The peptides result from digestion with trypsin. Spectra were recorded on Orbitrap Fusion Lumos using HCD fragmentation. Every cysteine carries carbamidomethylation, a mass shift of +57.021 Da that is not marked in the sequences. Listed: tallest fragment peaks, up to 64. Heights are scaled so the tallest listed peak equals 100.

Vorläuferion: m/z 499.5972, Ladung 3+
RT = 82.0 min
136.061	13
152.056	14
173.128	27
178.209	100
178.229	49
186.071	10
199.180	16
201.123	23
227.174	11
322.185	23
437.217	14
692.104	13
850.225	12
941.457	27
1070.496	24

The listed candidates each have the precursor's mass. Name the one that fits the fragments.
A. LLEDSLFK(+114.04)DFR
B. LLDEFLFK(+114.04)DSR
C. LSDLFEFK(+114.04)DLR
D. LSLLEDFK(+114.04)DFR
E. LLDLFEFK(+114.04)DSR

Choice D, LSLLEDFK(+114.04)DFR.

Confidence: near certain, 99%
Peak labels:
y2 +FR	322.185
y3 +D	437.217
y6 +DFK(+114.04)	941.457
y7 +E	1070.496
b2 +LS	201.123
a2	173.128